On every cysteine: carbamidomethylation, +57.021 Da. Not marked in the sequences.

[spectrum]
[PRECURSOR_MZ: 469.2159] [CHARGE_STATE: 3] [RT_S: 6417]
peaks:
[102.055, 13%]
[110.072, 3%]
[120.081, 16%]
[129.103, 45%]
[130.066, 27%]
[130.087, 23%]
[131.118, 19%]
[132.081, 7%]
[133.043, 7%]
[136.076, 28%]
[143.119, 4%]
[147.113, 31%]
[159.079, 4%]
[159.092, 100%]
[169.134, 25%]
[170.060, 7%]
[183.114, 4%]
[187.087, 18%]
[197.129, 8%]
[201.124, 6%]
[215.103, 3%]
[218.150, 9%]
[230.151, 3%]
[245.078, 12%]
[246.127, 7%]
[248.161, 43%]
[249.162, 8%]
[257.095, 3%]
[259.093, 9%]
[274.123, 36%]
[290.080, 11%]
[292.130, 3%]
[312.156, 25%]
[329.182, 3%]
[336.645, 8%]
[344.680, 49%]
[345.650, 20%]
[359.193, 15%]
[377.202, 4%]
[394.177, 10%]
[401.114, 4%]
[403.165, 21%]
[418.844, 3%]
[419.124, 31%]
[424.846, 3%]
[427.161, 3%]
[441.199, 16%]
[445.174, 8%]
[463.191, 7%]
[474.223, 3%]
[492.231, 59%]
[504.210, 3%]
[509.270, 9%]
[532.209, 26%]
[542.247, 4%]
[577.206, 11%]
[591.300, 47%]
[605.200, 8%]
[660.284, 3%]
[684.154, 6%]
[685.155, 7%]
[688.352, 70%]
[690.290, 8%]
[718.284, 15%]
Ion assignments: 147.113 [y1 +K], 248.161 [y2 +T], 377.202 [y3 +E], 492.231 [y4 +D], 591.300 [y5 +V], 688.352 [y6 +P], 344.680 [y6²⁺], 274.123 [b2 +LC], 403.165 [b3 +E], 532.209 [b4 +E], 718.284 [b5 +W], 129.103 [y1-H2O], 130.087 [y1-NH3], 230.151 [y2-H2O], 359.193 [y3-H2O], 474.223 [y4-H2O], 246.127 [a2], 504.210 [a4], 690.290 [a5], 169.134 [int PV-CO], 197.129 [int PV], 215.103 [int VD], 245.078 [int DE], 259.093 [int EE], 290.080 [int CE], 312.156 [int PVD], 401.114 [int CEE-H2O], 419.124 [int CEE], 427.161 [int EEW-H2O], 441.199 [int PVDE], 445.174 [int EEW], 542.247 [int PVDET], 605.200 [int CEEW], 102.055 [imm E], 133.043 [imm C(cam)], 159.092 [imm W]
Proposed sequence: LCEEWPVDETK
Reliability: 0.99
Other contenders: nothing close
PTMs: only the fixed ones
Elemental formula: C61H92N14O22S
Protein: Ubiquinol-cytochrome c reductase complex assembly factor 2 (UQCC2, Q9BRT2)
Residues: 12-22
Observed mass: 1404.626 Da

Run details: The sample is from Homo sapiens. Sample details: material: colorectal tissue, microdissected cells (FFPE); clinical group: adenoma. The protease used was trypsin. These are HCD spectra.